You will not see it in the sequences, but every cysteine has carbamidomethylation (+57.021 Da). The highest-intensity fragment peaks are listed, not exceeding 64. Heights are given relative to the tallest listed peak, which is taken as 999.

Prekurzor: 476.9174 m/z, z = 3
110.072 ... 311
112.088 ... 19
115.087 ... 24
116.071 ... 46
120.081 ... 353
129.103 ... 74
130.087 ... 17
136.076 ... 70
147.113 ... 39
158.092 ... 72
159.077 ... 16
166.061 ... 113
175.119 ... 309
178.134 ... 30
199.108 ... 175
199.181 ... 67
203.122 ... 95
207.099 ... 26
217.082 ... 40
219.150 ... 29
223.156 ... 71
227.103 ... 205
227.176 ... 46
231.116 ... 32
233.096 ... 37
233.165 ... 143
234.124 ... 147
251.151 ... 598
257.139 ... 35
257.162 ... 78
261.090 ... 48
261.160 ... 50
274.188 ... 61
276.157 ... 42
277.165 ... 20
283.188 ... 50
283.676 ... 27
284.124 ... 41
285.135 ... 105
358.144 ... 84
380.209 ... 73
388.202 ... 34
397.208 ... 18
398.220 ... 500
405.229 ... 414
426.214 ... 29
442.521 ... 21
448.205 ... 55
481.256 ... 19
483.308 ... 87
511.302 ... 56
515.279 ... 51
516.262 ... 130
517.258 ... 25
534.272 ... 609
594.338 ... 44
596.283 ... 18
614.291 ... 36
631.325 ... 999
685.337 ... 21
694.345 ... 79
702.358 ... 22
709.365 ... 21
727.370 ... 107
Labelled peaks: 110.07 (imm H); 112.09 (imm R-NH3); 120.08 (imm F); 158.09 (y1-NH3); 175.12 (y1); 199.11 (internal PE-CO); 203.12 (internal MV-CO); 217.08 (internal TD); 223.16 (a2); 227.10 (internal PE); 231.12 (internal MV); 233.10 (internal EM-CO); 233.17 (internal FL-CO); 251.15 (b2); 257.14 (internal HF-CO); 257.16 (y2-NH3); 261.09 (internal EM); 261.16 (internal FL); 274.19 (y2); 284.12 (internal DAP); 285.14 (internal HF); 358.14 (internal PEM); 380.21 (b3-H2O); 388.20 (y3-NH3); 398.22 (b3); 405.23 (y3); 483.31 (a4); 511.30 (b4); 516.26 (y9²⁺); 534.27 (y4); 594.34 (b5-H2O); 631.33 (y5); 685.34 (y6-NH3); 702.36 (y6); 709.37 (b6-H2O)
Interpretation: LHFLTDAPEMVR
Confidence: 0.99
Monoisotopic mass: 1427.7231 Da | Share of listed intensity explained: 82% | Cleavages seen: 9 of 11 | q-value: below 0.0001 | Protein: Glutamate--tRNA ligase (gltX, A0A0B7GWK5) | Observed mass: 1427.730 Da

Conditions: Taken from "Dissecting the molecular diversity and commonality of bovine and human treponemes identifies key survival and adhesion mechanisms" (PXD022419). Sample conditions: material: cell pellet. Proteins were digested with trypsin. Instrument | Q Exactive.